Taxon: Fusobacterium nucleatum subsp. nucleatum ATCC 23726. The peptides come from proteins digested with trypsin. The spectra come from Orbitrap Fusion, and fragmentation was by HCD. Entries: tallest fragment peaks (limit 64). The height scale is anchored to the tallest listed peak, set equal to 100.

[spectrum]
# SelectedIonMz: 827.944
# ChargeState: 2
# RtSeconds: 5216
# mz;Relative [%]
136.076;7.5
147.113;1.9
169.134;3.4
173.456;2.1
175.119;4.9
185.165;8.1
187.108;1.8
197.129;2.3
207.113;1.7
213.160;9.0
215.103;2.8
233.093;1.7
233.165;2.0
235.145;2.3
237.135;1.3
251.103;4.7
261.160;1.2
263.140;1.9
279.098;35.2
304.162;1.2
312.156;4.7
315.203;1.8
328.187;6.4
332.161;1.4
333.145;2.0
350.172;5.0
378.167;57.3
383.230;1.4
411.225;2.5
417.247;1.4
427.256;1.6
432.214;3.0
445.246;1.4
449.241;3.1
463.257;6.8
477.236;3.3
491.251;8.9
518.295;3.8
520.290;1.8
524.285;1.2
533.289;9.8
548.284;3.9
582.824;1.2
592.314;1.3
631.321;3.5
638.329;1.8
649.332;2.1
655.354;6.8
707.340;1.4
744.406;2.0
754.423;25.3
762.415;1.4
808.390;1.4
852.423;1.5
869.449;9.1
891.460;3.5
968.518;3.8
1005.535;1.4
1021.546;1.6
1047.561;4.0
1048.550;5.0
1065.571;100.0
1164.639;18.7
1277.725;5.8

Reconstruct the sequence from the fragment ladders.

The precursor's neutral mass is 1653.873 Da, given m/z 827.944 and charge 2+.

y ions, from the C-terminus, starting at water plus a proton (19.018):
y1 175.119: +156.101 = R
y2 304.162: +129.043 = E
y3 417.247: +113.085 = L/I
y4 518.295: +101.048 = T
y5 655.354: +137.059 = H
y6 754.423: +99.069 = V
y7 869.449: +115.026 = D
y8 968.518: +99.069 = V
y9 1065.571: +97.053 = P
y10 1164.639: +99.068 = V
y11 1277.725: +113.086 = L/I
Remainder from the last y ion to MH+: 377.16 = residues left unassigned

b ladder (N-terminus first), start = proton (1.007):
b2 279.098: +278.091 = a gap that may be D + Y, or F + M, or M + M(+15.99) (this step gives no order)
b3 378.167: +99.069 = V
b4 491.251: +113.084 = L/I

Together the steps give <gap 278.091>VLVPVDVHTLER, with each open stretch written as its mass. I and L are not distinguished.

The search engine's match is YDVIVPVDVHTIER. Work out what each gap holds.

278.091 = YD (calculated 278.090)
Calculated mass 1653.873 Da; observed 1653.873 Da.

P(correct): 99%
Ions assigned:
136.076 → imm Y
169.134 → VP-CO internal
175.119 → y1
185.165 → VI-CO internal
187.108 → DV-CO internal
197.129 → VP internal
213.160 → VI internal
215.103 → DV internal
237.135 → VH internal
251.103 → a2
279.098 → b2
304.162 → y2
312.156 → PVD internal
328.187 → DVI internal
350.172 → a3
378.167 → b3
411.225 → VPVD internal
417.247 → y3
427.256 → DVIV internal
463.257 → a4
491.251 → b4
518.295 → y4
524.285 → y9-H2O^2
533.289 → y9^2
548.284 → PVDVH internal
582.824 → y10^2
638.329 → y5-NH3
649.332 → PVDVHT internal
655.354 → y5
754.423 → y6
852.423 → y7-NH3
869.449 → y7
968.518 → y8
1047.561 → y9-H2O
1048.550 → y9-NH3
1065.571 → y9
1164.639 → y10
1277.725 → y11